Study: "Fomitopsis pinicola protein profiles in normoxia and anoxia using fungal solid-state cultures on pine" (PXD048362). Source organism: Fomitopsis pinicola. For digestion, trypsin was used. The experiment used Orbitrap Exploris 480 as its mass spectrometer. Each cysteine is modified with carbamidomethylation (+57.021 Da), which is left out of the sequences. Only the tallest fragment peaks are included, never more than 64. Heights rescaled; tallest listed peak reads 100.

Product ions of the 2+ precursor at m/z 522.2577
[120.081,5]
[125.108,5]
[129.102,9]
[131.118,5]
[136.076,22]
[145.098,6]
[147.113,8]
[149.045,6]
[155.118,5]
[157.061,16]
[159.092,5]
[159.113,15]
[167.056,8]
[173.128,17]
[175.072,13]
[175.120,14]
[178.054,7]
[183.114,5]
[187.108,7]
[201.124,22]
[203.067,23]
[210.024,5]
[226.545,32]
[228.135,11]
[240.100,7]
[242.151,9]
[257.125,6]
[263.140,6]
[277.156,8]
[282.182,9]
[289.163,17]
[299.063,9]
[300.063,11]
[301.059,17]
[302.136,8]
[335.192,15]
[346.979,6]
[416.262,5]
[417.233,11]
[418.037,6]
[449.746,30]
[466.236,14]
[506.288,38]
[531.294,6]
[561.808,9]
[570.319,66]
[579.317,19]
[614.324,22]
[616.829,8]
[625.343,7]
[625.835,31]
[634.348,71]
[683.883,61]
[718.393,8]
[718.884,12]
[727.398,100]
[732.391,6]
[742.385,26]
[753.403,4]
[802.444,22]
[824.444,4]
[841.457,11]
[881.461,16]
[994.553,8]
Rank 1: SDVYIMSTK (firm, 99%)
PTMs: none
Formula: C45H74N10O16S
Calculated monoisotopic mass: 1042.5005 Da
Mass error: +0.3 ppm
Explained intensity: 16%
Cleavages seen: 6 of 8
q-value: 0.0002
Measured neutral mass: 1042.501 Da
Residues the ladder does not order: S1-D2, S7-T8
Fragment matches:
- 742.39: y6
- 203.07: b2
- 136.08: Imm-Y
- 579.32: y5
- 335.19: y3
- 466.24: y4
- 175.07: a2
- 841.46: y7
- 129.10: y1-H2O
- 147.11: y1
- 302.14: b3